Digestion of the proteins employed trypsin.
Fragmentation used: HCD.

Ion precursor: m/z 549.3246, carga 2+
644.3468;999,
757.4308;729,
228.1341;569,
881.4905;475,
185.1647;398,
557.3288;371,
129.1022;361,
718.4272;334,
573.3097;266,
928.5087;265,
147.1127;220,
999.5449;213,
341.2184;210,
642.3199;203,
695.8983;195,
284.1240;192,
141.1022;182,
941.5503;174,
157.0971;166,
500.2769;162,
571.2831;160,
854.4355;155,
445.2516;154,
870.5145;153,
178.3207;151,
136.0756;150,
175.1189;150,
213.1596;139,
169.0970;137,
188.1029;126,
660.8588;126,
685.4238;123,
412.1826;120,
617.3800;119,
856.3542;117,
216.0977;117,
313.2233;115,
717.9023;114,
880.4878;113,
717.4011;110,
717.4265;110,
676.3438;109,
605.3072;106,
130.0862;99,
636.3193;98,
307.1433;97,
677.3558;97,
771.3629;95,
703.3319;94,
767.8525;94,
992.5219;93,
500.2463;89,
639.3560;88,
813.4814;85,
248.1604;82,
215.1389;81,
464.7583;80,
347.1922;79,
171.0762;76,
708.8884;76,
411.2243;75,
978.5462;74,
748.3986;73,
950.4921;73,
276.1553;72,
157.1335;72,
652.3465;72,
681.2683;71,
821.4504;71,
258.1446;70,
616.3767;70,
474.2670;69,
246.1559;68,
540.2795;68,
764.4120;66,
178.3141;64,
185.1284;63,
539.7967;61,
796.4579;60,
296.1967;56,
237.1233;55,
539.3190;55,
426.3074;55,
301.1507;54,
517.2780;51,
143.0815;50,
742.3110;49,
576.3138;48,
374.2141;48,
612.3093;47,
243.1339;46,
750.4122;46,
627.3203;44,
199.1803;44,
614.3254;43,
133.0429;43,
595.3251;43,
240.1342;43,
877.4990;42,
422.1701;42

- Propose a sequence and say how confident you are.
  GVALIAQAQAR
Confidence in the match: 0.99

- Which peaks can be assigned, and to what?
  * 129.1022 = a2
* 157.0971 = b2
* 175.1189 = y1
* 228.1341 = b3
* 246.1559 = y2
* 313.2233 = a4
* 341.2184 = b4
* 374.2141 = y3
* 445.2516 = y4
* 573.3097 = y5
* 627.3203 = y6-NH3
* 644.3468 = y6
* 757.4308 = y7
* 870.5145 = y8
* 941.5503 = y9